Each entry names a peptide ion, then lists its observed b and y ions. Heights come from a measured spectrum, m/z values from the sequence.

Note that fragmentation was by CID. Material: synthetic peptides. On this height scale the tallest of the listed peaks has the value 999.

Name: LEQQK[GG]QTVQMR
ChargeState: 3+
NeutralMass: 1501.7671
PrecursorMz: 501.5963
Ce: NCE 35
m/z,intensidad,asignación
175.119,50,y1
217.613,20,y3++
243.134,559,b2
267.147,50,y4++
306.159,150,y2
317.671,50,y5++
371.193,430,b3
381.700,140,y6++
434.218,999,y3
435.227,689,b6++
485.751,669,b7++
533.286,759,y4
535.285,340,b8++
566.798,190,y8++
599.315,70,b9++
630.828,699,y9++
634.334,909,y5
664.835,60,b10++
695.349,330,y10++
741.389,140,b5
762.393,180,y6
869.448,60,b6
970.495,10,b7
1069.564,10,b8

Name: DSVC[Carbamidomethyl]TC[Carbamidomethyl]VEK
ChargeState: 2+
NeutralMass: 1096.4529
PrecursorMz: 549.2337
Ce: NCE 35
m/z,intensidad,asignación
203.066,50,b2
276.155,70,y2
302.135,70,b3
375.224,50,y3
398.670,110,y6++
448.204,709,y7++
462.165,110,b4
491.720,50,y8++
535.254,150,y4
563.213,20,b5
636.302,390,y5
723.244,20,b6
796.333,999,y6
822.312,60,b7
895.401,140,y7
951.355,90,b8

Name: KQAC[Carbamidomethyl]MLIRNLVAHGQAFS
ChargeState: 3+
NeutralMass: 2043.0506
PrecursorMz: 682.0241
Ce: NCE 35
m/z,intensidad,asignación
253.118,26,y2
257.161,51,b2
501.273,51,b8++
509.235,51,y5
558.294,26,b9++
600.318,51,y11++
614.836,128,b10++
646.294,128,y6
656.860,51,y12++
664.370,256,b11++
699.889,205,b12++
717.331,128,y7
768.419,538,b13++
796.929,256,b14++
816.400,77,y8
858.937,103,y15++
860.958,282,b15++
894.456,436,y16++
896.477,436,b16++
958.485,999,y17++
970.011,179,b17++
1199.628,51,y11

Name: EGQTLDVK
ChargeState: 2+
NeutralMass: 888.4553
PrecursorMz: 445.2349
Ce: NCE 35
m/z,intensidad,asignación
147.113,113,y1
246.181,283,y2
315.130,19,b3
352.203,75,y6++
361.208,999,y3
380.714,38,y7++
416.178,19,b4
474.292,377,y4
575.340,415,y5
644.289,132,b6
703.398,19,y6
743.357,38,b7

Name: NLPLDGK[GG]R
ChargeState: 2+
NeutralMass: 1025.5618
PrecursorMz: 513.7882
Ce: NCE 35
m/z,intensidad,asignación
228.134,90,b2
325.187,10,b3
400.225,999,y6++
456.767,80,y7++
474.278,40,y3
553.298,10,b5
589.305,40,y4
702.389,20,y5
799.442,450,y6

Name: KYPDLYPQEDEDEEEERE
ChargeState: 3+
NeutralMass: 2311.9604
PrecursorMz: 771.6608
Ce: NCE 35
m/z,intensidad,asignación
252.626,22,b4++
281.627,22,y4++
292.166,44,b2
304.162,222,y2
309.168,44,b5++
346.148,67,y5++
389.218,67,b3
390.700,67,b6++
410.670,44,y6++
433.204,222,y3
439.226,111,b7++
468.183,155,y7++
503.256,155,b8++
504.245,178,b4
532.704,133,y8++
562.247,488,y4
567.777,200,b9++
590.218,155,y9++
617.329,622,b5
625.290,577,b10++
654.739,244,y10++
689.812,821,b11++
691.289,444,y5
718.768,178,y11++
747.325,289,b12++
780.393,999,b6
811.846,355,b13++
820.332,333,y6
848.826,844,y13++
876.368,355,b14++
877.445,133,b7
905.369,133,y14++
935.359,533,y7
940.889,200,b15++
962.882,89,y15++
1005.504,422,b8
1011.408,377,y16++
1064.401,244,y8
1083.461,799,b17++
1092.940,133,y17++
1134.547,111,b9
1179.428,311,y9
1249.573,89,b10
1308.471,289,y10
1378.616,44,b11
1533.582,22,y12

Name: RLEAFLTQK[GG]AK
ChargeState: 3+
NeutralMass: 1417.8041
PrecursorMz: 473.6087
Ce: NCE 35
m/z,intensidad,asignación
147.113,60,y1
200.121,40,b3++
218.150,220,y2
230.648,20,y3++
294.677,80,y4++
309.174,50,b5++
345.201,629,y5++
365.716,190,b6++
399.235,170,b3
401.743,280,y6++
416.240,599,b7++
460.288,519,y3
470.272,20,b4
510.795,30,y8++
575.317,50,y9++
588.346,679,y4
601.338,300,b9++
617.341,999,b5
636.857,240,b10++
689.394,739,y5
730.425,729,b6
802.478,80,y6
831.472,90,b7
959.531,60,b8

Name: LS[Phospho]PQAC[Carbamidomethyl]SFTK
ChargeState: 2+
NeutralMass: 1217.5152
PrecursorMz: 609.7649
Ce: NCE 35
m/z,intensidad,asignación
248.160,40,y2
281.090,330,b2
321.649,10,y5++
395.229,70,y3
421.197,10,y7++
469.724,999,y8++
482.261,230,y4
506.201,150,b4
553.223,120,y9++
577.238,220,b5
642.292,280,y5
713.329,230,y6
737.269,60,b6
824.301,10,b7
841.387,90,y7
938.440,799,y8
1072.417,30,b9
1105.438,20,y9

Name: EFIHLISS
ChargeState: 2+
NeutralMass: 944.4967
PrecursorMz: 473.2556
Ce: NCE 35
m/z,intensidad,asignación
193.082,999,y2
277.118,35,b2
306.166,35,y3
377.218,18,b6++
419.250,35,y4
420.734,473,b7++
527.261,18,b4
556.309,53,y5
640.345,53,b5
669.393,88,y6
753.429,876,b6
840.461,210,b7

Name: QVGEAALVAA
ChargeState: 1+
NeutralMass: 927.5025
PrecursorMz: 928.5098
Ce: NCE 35
m/z,intensidad,asignación
485.235,20,b5
556.273,40,b6
669.357,240,b7
701.383,20,y8
768.425,999,b8
839.462,759,b9

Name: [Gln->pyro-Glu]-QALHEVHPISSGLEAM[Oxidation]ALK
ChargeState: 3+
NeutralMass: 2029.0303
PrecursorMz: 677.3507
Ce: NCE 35
m/z,intensidad,asignación
260.197,30,y2
331.234,40,y3
339.678,10,y6++
396.220,10,y7++
399.698,180,b7++
424.731,20,y8++
433.219,160,b4
448.225,170,b8++
468.247,20,y9++
478.269,30,y4
504.767,709,b9++
511.763,30,y10++
548.283,280,b10++
549.307,220,y5
562.262,280,b5
568.305,30,y11++
591.799,120,b11++
616.831,999,y12++
620.309,240,b12++
661.330,280,b6
685.361,40,y13++
734.895,70,y14++
741.373,240,b14++
776.891,160,b15++
791.433,120,y7
798.389,959,b7
799.416,739,y15++
848.455,210,y8
850.409,220,b16++
867.946,100,y16++
885.928,280,b17++
895.442,50,b8
924.488,60,y17++
935.487,240,y9
942.470,140,b18++
960.006,130,y18++
1008.526,60,b9
1022.519,889,y10
1095.558,10,b10
1135.603,40,y11
1232.656,120,y12
1239.612,10,b12

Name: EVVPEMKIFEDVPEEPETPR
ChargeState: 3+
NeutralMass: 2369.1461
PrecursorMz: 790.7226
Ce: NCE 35
m/z,intensidad,asignación
272.172,40,y2
328.187,80,b3
364.682,10,y6++
373.219,10,y3
425.239,10,b4
477.730,689,y8++
502.262,30,y4
527.264,40,y9++
537.289,10,b9++
554.282,20,b5
599.315,280,y5
601.810,10,b10++
649.299,20,y11++
659.323,280,b11++
685.323,50,b6
708.858,500,b12++
728.357,110,y6
757.384,40,b13++
779.375,70,y13++
821.905,10,b14++
843.423,10,y14++
857.400,60,y7
886.427,110,b15++
908.943,20,y15++
926.502,10,b8
934.953,20,b16++
954.453,999,y8
999.474,10,b17++
1021.991,390,y17++
1049.998,80,b18++
1053.521,10,y9
1071.525,60,y18++
1073.570,10,b9
1121.059,20,y19++
1168.548,20,y10
1202.613,20,b10
1317.640,40,b11
1416.708,250,b12